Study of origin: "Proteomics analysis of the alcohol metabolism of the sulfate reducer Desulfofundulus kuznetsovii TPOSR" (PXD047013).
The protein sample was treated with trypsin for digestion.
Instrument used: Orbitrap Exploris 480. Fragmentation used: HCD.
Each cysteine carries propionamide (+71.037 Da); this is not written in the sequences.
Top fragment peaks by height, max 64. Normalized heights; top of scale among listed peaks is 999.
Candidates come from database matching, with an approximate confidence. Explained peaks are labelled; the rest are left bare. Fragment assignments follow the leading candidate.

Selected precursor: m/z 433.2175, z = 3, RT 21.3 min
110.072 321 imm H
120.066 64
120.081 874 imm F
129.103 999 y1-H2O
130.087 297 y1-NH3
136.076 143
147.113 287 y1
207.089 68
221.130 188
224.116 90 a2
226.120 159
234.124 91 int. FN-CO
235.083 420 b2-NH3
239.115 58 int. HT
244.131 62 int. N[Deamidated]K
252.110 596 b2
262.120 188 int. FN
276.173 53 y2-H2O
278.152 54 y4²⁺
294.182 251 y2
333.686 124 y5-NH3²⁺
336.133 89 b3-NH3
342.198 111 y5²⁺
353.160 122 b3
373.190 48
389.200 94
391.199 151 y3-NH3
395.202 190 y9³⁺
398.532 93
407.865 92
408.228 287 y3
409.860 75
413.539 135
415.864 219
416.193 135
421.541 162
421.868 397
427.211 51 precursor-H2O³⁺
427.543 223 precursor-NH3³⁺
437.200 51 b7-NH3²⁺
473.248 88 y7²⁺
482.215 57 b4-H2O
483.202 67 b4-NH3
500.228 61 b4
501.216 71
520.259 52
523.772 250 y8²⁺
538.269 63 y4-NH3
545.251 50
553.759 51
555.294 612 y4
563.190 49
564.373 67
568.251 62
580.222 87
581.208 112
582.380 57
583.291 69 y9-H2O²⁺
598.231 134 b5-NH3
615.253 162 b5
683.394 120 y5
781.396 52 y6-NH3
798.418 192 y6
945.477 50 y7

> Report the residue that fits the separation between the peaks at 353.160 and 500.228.
The two peaks differ by 147.068; this matches phenylalanine (F), residue mass 147.068.

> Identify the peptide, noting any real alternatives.
NHTFN[Deamidated]KFNFK (0.99)